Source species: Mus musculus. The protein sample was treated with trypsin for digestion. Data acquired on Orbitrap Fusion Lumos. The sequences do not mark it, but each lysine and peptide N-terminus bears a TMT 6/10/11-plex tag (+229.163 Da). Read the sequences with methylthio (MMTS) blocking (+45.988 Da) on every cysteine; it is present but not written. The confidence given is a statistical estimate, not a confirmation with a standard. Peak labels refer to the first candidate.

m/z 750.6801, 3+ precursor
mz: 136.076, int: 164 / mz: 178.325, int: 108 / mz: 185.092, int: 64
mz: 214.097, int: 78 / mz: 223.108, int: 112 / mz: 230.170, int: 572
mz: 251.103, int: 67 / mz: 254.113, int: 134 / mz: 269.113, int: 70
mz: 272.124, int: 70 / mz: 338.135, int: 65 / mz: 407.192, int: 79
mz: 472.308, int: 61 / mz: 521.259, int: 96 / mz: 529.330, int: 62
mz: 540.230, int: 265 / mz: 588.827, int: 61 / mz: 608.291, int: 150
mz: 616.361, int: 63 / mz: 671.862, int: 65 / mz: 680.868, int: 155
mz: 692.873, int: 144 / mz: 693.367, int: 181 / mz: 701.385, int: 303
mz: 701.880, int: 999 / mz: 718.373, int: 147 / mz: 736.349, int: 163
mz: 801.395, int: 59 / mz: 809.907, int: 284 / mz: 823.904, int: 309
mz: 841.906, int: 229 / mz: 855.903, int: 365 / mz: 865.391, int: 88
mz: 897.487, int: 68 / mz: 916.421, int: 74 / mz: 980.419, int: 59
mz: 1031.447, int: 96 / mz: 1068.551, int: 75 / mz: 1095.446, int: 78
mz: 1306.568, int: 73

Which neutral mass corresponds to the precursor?
Neutral mass: 2249.018 Da; formula: (m/z − 1.00728) × 3.

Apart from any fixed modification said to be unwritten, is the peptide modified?
Yes, it has oxidation on M2.

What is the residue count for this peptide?
17 residues.

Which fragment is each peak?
{"230.17": "intact tag", "855.90": "b12++", "540.23": "y5+", "136.08": "Y immonium", "736.35": "b5+", "608.29": "b4+", "254.11": "int(PSS-H2O)", "521.26": "b3+", "1031.45": "b8-CH4SO+", "865.39": "b6+", "1095.45": "b8+", "1068.55": "y8+", "916.42": "b7-CH4SO+", "269.11": "y2+", "272.12": "int(PSS)", "897.49": "y6+", "251.10": "y2-H2O+", "338.14": "y3-H2O+", "616.36": "int(SGNK)", "529.33": "int(GNK)", "980.42": "b7+", "801.40": "b6-CH4SO+"}

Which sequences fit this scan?
SM(ox)GSQEDDSGNKPSSYS (0.99)